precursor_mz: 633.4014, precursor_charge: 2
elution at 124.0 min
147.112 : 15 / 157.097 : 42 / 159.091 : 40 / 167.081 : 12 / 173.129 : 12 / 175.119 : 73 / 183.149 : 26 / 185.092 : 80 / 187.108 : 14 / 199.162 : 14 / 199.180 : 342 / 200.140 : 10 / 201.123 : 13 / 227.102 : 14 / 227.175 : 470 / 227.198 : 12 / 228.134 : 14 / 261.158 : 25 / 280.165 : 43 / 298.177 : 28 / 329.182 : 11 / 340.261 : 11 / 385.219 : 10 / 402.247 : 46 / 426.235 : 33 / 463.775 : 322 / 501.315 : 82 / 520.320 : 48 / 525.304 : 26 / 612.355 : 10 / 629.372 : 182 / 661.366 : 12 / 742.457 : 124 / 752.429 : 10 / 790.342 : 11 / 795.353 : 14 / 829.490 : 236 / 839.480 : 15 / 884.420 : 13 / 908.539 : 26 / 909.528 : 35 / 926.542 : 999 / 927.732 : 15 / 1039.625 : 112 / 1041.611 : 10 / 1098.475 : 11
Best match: LLLPSIQVNIR
Certainty: 98%
Modified residues: none; Elemental formula: C58H104N16O15; Backbone bonds with an ion: 8 of 10; Neutral mass: 1264.788 Da; Stretches of unproven order: N9-I10
Labelled peaks:
y1	175.119
y3	402.247
y4	501.315
y5	629.372
y6	742.457
y7	829.490
y8	926.542
y8++	463.775
y9	1039.625
y9++	520.320
b2	227.175
b3	340.261
y3-NH3	385.219
y8-H2O	908.539
a2	199.180
int PS-CO	157.097
int PS-H2O	167.081
int SI-CO	173.129
int PS	185.092
int QV-CO	200.140
int SI	201.123
int QV	228.134
int LPS-H2O	280.165
int LPS	298.177
int SIQ	329.182
int PSIQ	426.235
int PSIQV	525.304

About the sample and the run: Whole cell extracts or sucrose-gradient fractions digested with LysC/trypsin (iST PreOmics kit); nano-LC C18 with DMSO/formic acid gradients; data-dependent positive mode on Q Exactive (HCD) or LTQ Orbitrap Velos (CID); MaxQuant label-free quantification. Recorded for this sample: organism: Bdellovibrio bacteriovorus; material: cells; extract: whole cell extract; method: Q Exactive, HCD, 120 min gradient. The proteins were cleaved with trypsin. Fragment ions were generated by HCD.